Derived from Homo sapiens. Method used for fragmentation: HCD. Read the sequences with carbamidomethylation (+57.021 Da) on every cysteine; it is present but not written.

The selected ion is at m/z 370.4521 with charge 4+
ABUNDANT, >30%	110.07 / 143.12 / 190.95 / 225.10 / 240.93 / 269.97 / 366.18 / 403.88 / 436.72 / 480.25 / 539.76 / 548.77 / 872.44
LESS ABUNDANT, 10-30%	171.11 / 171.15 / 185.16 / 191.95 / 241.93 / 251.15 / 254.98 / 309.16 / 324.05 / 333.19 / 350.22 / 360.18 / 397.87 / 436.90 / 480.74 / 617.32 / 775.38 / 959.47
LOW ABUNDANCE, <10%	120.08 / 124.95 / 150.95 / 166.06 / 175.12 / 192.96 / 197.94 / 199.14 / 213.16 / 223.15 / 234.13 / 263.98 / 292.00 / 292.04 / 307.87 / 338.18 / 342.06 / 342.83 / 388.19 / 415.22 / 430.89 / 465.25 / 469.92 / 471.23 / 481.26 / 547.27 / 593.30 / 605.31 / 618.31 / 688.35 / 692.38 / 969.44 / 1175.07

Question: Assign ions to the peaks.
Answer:
175.12	y(1)
333.19	y(3)
617.32	y(5)
309.16	y(5)²⁺
688.35	y(6)
775.38	y(7)
388.19	y(7)²⁺
872.44	y(8)
436.72	y(8)²⁺
959.47	y(9)
480.25	y(9)²⁺
548.77	y(10)²⁺
366.18	y(10)³⁺
605.31	y(11)²⁺
403.88	y(11)³⁺
436.90	y(12)³⁺
469.92	y(13)³⁺
171.11	b(2)
471.23	y(9)-H2O²⁺
539.76	y(10)-H2O²⁺
143.12	a(2)
171.15	int(VV-CO)
185.16	int(VL-CO)
199.14	int(VV)
213.16	int(VL)
223.15	int(LH-CO)
225.10	int(HS)
251.15	int(LH)
338.18	int(LHS)
350.22	int(VLH)
110.07	imm(H)
120.08	imm(F)

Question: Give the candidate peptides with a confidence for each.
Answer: AVVLHSPSAHFTGR
P(correct): 99%